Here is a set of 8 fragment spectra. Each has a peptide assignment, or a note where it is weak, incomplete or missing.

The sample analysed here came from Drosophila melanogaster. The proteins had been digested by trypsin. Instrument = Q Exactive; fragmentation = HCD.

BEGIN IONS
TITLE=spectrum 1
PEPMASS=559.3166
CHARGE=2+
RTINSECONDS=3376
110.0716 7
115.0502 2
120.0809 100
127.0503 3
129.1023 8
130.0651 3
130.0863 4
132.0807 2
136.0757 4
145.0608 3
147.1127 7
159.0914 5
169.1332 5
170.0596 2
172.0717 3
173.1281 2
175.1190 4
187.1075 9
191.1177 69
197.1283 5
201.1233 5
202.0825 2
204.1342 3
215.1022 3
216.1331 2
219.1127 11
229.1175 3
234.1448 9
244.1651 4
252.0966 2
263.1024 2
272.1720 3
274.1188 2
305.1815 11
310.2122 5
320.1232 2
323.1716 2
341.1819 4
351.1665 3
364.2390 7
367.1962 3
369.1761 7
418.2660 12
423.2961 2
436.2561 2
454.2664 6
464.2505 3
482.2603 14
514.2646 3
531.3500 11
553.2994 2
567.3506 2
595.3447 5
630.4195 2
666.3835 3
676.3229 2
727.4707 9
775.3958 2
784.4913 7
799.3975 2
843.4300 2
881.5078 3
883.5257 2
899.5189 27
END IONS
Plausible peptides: {"AFN[Deamidated]GPVLIASK": "very strong"}
Monoisotopic mass: 1116.6179 Da
Peaks accounted for: 120.0809 Imm-F | 129.1023 y1-H2O | 130.0863 y1-NH3 | 147.1127 y1 | 169.1332 internal PV-CO | 191.1177 a2 | 197.1283 internal PV | 216.1331 y2-H2O | 219.1127 b2 | 234.1448 y2 | 263.1024 internal FN[Deamidated] | 305.1815 y3 | 310.2122 internal PVL | 320.1232 internal FN[Deamidated]G | 364.2390 y7^2 | 369.1761 internal N[Deamidated]GPV | 418.2660 y4 | 423.2961 internal PVLI | 531.3500 y5 | 630.4195 y6 | 727.4707 y7 | 784.4913 y8 | 881.5078 y9-H2O | 899.5189 y9

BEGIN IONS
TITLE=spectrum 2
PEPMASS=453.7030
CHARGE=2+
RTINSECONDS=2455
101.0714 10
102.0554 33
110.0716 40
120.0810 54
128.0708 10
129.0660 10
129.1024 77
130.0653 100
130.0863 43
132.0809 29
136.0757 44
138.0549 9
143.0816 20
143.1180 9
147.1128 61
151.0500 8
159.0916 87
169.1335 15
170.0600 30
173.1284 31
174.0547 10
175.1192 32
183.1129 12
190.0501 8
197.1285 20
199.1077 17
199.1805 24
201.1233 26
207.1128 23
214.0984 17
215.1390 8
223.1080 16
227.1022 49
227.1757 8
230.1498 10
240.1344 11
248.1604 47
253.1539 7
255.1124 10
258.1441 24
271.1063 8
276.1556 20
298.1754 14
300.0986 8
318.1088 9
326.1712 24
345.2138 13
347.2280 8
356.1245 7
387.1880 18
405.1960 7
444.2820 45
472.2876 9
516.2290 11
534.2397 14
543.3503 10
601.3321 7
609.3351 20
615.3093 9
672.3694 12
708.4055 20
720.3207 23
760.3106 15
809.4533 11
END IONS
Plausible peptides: {"EKEEEDK": "weak"}
Peaks accounted for: 102.0554 a1 | 129.1024 y1-H2O | 130.0863 y1-NH3 | 147.1128 y1 | 230.1498 a2 | 240.1344 b2-H2O | 258.1441 b2 | 387.1880 b3 | 516.2290 b4

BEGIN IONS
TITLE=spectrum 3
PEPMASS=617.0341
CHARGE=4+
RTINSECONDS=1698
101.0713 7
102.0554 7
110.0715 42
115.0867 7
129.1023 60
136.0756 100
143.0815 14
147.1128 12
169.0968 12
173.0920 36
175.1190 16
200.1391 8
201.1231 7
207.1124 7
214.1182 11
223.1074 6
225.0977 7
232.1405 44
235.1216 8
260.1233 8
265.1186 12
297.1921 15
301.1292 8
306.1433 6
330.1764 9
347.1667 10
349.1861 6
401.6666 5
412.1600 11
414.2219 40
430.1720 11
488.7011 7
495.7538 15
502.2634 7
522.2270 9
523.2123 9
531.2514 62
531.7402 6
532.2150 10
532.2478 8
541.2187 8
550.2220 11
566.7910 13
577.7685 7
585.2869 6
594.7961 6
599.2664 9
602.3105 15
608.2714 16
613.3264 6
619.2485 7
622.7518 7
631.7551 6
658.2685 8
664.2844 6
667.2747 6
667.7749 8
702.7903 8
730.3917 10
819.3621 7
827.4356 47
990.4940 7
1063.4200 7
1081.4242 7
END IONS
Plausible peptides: {"EYHPHSSSSSYAAAYPAKPSN[Deamidated]GR": "very strong"}
Monoisotopic mass: 2464.1044 Da
Protein match: QKR58E-1 (qkr58E-1, O44435)
Peaks accounted for: 102.0554 a1 | 110.0715 Imm-H | 115.0867 internal AA-CO | 136.0756 Imm-Y | 143.0815 internal AA | 169.0968 internal PA | 175.1190 y1 | 200.1391 internal AK | 214.1182 internal AAA | 225.0977 internal HS | 232.1405 y2 | 265.1186 a2 | 297.1921 internal PAK | 301.1292 internal YH | 306.1433 internal YAA | 330.1764 y6^2 | 347.1667 y3 | 412.1600 b3-H2O | 414.2219 y8^2 | 430.1720 b3 | 495.7538 y9^2 | 531.2514 y5 | 541.2187 b10-H2O^2 | 550.2220 b10^2 | 566.7910 y11^2 | 602.3105 y12^2 | 622.7518 b11-H2O^2 | 631.7551 b11^2 | 658.2685 b12-H2O^2 | 664.2844 b5 | 667.2747 b12^2 | 667.7749 b12^2 M+1 | 702.7903 b13^2 | 827.4356 y8 | 990.4940 y9 | 1081.4242 b10-H2O

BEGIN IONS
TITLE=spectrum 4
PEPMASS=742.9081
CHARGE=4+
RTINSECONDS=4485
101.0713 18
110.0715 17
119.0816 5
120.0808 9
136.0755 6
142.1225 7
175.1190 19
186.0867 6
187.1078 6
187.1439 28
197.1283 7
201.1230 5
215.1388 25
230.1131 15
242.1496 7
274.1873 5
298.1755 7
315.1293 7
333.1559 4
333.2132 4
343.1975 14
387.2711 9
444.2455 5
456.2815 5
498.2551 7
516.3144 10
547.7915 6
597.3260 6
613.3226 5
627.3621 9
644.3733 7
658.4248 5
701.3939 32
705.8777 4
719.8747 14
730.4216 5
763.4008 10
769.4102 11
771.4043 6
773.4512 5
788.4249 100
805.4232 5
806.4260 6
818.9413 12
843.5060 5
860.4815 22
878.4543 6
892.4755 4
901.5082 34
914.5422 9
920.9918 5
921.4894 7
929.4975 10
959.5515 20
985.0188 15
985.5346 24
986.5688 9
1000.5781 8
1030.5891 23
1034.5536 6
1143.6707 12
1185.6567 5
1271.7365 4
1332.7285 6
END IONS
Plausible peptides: {"ITTQPAPHLDNIHVVFGQVISGQELVR": "very strong"}
Monoisotopic mass: 2967.5930 Da
Protein match: peptidylprolyl isomerase (Moca-cyp, Q8IGV4)
Peptide ends: one end was not made by the enzyme
Peaks accounted for: 101.0713 Imm-Q | 110.0715 Imm-H | 120.0808 Imm-F | 175.1190 y1 | 186.0867 internal GQ | 187.1439 a2 | 197.1283 b2-H2O | 201.1230 internal IS | 215.1388 b2 | 230.1131 internal TQ | 274.1873 y2 | 298.1755 b3-H2O | 315.1293 internal GQE | 333.1559 internal FGQ | 387.2711 y3 | 444.2455 b4 | 516.3144 y4 | 644.3733 y5 | 701.3939 y6 | 719.8747 b13^2 | 769.4102 b14^2 | 771.4043 y7-NH3 | 788.4249 y7 | 818.9413 b15^2 | 892.4755 b16^2 | 901.5082 y8 | 920.9918 b17^2 | 921.4894 b17^2 M+1 | 985.0188 b18^2 | 1000.5781 y9 | 1034.5536 b19^2 | 1185.6567 y11 | 1332.7285 y12

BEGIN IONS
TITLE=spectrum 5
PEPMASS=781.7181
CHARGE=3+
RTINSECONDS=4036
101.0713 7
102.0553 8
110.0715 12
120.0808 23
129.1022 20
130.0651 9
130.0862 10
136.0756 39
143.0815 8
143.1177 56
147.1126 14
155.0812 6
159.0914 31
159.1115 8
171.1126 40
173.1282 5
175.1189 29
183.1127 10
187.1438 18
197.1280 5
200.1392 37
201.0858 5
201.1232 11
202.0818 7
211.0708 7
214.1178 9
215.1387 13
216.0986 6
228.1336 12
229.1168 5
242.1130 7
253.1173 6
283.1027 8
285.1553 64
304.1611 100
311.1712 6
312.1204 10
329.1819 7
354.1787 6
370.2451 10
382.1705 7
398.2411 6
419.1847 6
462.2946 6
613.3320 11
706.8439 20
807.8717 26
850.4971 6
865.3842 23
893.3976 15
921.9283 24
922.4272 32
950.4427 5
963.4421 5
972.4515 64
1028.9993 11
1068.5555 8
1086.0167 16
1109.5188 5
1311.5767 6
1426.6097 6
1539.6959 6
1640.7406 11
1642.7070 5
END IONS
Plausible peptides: {"AVNITLDSDVTYRPFTEDER at M+2": "very strong"}
Monoisotopic mass: 2340.1234 Da
Protein match: AGO2 (E5KZ94)
Peaks accounted for: 102.0553 Imm-E | 120.0808 Imm-F | 136.0756 Imm-Y | 143.1177 a2 | 171.1126 b2 | 173.1282 internal VT-CO | 175.1189 y1 | 183.1127 internal VT-H2O | 187.1438 internal IT-CO | 197.1280 internal IT-H2O | 200.1392 internal NI-CO | 201.1232 internal VT | 214.1178 internal VN | 215.1387 internal IT | 228.1336 internal NI | 229.1168 internal LD | 285.1553 b3 | 304.1611 y2 | 311.1712 internal NIT-H2O | 329.1819 internal NIT | 370.2451 a4 | 398.2411 b4 | 419.1847 y3 | 706.8439 y11^2 | 807.8717 y13^2 | 865.3842 y14^2 | 893.3976 y7 | 921.9283 y15^2 | 922.4272 y15^2 M+1 | 963.4421 y16-H2O^2 | 972.4515 y16^2 | 1028.9993 y17^2 | 1086.0167 y18^2

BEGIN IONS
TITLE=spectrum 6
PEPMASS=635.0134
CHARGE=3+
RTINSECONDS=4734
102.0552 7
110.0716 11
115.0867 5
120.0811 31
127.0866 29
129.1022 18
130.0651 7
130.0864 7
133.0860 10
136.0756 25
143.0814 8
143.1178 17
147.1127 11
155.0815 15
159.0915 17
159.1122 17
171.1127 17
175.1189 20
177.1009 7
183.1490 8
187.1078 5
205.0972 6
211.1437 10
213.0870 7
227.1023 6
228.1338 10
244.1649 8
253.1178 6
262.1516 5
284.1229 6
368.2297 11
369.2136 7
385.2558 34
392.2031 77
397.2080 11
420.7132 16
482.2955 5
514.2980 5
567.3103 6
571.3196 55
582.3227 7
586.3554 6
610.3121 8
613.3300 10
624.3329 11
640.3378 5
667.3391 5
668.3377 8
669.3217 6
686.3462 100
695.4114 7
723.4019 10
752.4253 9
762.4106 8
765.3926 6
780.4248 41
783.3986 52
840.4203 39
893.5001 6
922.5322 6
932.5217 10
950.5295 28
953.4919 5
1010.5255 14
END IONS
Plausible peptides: {"LPEGLGGVGIGLGPN[Deamidated]GEPLR": "very strong"}
Monoisotopic mass: 1902.0211 Da
Protein match: FI21236p1 (rump, Q9VHC7)
Peaks accounted for: 102.0552 Imm-E | 127.0866 internal GP-CO | 143.1178 internal GL-CO | 155.0815 internal GP | 171.1127 internal GL | 175.1189 y1 | 183.1490 a2 | 211.1437 b2 | 213.0870 internal PN[Deamidated] | 227.1023 internal PE | 228.1338 internal GLG | 284.1229 internal PEG | 368.2297 y3-NH3 | 369.2136 a4 | 385.2558 y3 | 392.2031 y7^2 | 397.2080 b4 | 420.7132 y8^2 | 514.2980 y4 | 567.3103 b6 | 571.3196 y5 | 624.3329 b7 | 668.3377 y6-H2O | 669.3217 y6-NH3 | 686.3462 y6 | 695.4114 a8 | 723.4019 b8 | 752.4253 a9 | 762.4106 b9-H2O | 765.3926 y7-H2O | 780.4248 b9 | 783.3986 y7 | 840.4203 y8 | 893.5001 b10 | 922.5322 a11 | 932.5217 b11-H2O | 950.5295 b11 | 1010.5255 y10

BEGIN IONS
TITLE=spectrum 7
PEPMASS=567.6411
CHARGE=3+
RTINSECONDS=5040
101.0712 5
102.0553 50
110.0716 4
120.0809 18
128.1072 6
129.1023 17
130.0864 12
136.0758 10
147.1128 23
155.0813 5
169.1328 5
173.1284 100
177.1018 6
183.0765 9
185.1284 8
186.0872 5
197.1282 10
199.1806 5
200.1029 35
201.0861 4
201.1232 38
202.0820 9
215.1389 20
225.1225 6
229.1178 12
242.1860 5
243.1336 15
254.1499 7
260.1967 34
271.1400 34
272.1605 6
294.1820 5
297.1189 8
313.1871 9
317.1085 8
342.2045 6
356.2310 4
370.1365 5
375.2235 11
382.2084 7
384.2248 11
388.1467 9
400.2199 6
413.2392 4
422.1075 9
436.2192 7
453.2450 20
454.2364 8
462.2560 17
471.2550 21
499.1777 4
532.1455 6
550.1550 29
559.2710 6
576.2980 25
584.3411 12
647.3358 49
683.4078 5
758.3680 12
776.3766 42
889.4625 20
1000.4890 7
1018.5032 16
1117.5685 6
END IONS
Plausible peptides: {"SIAQALVELEANSDLK": "very strong"}
Monoisotopic mass: 1699.8992 Da
Peaks accounted for: 101.0712 Imm-Q | 102.0553 Imm-E | 129.1023 y1-H2O | 130.0864 y1-NH3 | 147.1128 y1 | 173.1284 a2 | 183.0765 internal EA-H2O | 185.1284 internal IA | 186.0872 internal AN | 200.1029 internal AQ | 201.0861 internal EA | 201.1232 b2 | 202.0820 internal NS | 215.1389 internal EL-CO | 225.1225 internal EL-H2O | 229.1178 internal VE | 242.1860 y2-H2O | 243.1336 internal EL | 254.1499 b3-H2O | 260.1967 y2 | 271.1400 internal AQA | 272.1605 b3 | 313.1871 internal IAQ | 317.1085 internal NSD | 342.2045 internal LVE | 375.2235 y3 | 382.2084 b4-H2O | 384.2248 internal IAQA | 388.1467 internal ANSD | 400.2199 b4 | 413.2392 internal ALVE | 453.2450 b5-H2O | 462.2560 y4 | 471.2550 b5 | 559.2710 y5-NH3 | 576.2980 y5 | 584.3411 b6 | 647.3358 y6 | 683.4078 b7 | 758.3680 y7-H2O | 776.3766 y7 | 889.4625 y8 | 1000.4890 y9-H2O | 1018.5032 y9 | 1117.5685 y10

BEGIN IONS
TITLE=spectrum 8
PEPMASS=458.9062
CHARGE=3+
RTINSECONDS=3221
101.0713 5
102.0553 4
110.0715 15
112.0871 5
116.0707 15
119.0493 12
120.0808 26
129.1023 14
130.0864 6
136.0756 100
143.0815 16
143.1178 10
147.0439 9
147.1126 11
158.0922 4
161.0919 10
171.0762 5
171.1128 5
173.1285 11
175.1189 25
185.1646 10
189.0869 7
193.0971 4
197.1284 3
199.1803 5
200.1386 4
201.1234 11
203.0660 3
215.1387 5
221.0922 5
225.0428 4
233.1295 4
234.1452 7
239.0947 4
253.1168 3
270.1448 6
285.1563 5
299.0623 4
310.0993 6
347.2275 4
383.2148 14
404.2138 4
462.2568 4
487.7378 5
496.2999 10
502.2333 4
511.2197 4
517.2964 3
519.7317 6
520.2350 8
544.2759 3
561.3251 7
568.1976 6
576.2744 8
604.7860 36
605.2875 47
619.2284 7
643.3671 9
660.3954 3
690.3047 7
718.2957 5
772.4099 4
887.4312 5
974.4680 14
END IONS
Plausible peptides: {"STVLSDEFLAHR": "very strong"}
Monoisotopic mass: 1373.6939 Da
Protein match: DNA-directed RNA polymerase II subunit RPB3 (Polr2C, O97183)
Peptide ends: one end was not made by the enzyme
Peaks accounted for: 102.0553 Imm-E | 110.0715 Imm-H | 112.0871 Imm-R-NH3 | 120.0808 Imm-F | 158.0922 y1-NH3 | 161.0919 a2 | 171.0762 b2-H2O | 175.1189 y1 | 189.0869 b2 | 270.1448 b3-H2O | 383.2148 y3 | 487.7378 y8^2 | 496.2999 y4 | 544.2759 y9^2 | 643.3671 y5 | 772.4099 y6 | 887.4312 y7 | 974.4680 y8